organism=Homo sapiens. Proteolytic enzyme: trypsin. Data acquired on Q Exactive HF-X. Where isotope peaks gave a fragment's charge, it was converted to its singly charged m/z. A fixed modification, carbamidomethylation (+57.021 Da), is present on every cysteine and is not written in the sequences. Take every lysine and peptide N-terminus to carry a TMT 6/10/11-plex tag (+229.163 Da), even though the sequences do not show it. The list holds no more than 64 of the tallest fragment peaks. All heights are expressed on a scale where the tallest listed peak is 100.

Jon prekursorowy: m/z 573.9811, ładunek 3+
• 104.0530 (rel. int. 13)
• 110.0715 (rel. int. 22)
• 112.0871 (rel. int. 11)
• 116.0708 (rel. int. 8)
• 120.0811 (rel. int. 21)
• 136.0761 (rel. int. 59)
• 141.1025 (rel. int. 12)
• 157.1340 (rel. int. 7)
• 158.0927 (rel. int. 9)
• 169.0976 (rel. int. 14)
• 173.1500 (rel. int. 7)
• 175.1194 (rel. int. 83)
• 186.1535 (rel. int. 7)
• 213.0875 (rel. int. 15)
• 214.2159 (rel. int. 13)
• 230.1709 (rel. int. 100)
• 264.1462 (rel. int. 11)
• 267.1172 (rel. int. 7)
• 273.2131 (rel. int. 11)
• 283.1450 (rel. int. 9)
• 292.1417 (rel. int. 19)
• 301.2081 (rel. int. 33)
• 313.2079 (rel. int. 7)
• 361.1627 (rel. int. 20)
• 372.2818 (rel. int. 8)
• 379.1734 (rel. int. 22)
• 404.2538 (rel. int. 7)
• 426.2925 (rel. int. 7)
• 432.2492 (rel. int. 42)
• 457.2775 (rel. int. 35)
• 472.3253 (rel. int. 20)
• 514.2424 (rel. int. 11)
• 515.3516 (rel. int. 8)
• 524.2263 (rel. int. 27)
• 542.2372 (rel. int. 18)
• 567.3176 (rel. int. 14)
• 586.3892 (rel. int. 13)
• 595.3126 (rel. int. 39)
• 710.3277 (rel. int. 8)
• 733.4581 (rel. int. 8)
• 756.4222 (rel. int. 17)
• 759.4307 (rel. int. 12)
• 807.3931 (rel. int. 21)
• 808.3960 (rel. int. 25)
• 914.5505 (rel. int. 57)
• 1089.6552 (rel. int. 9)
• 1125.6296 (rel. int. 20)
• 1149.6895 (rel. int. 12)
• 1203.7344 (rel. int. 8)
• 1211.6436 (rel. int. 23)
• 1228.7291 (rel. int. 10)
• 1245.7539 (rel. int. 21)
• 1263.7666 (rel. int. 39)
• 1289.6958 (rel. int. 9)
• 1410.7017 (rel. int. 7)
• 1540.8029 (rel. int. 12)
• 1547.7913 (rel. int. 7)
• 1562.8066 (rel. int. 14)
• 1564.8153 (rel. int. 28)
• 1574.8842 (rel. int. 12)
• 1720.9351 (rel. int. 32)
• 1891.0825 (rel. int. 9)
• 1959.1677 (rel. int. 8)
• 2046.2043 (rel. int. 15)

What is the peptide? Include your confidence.
  AMYPDYFAKR: 0.99

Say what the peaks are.
Imm-M = 104.0530, Imm-R-NH3 = 112.0871, Imm-F = 120.0811, Imm-Y = 136.0761, y1-NH3 = 158.0927, y1 = 175.1194, tag ion = 230.1709, a1 = 273.2131, b1 = 301.2081, a2 = 404.2538, b2 = 432.2492, y5(2+) = 457.2775, y2-NH3 = 515.3516, a3 = 567.3176, y3-NH3 = 586.3892, b3 = 595.3126, y4-NH3 = 733.4581, b5 = 807.3931, y7 = 1125.6296

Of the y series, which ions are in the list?
y1, y5 and y7.

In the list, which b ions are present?
b1, b2, b3 and b5.

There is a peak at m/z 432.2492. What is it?
That peak, m/z 432.2492, is b2: the first 2 residues (AM), charge 1+.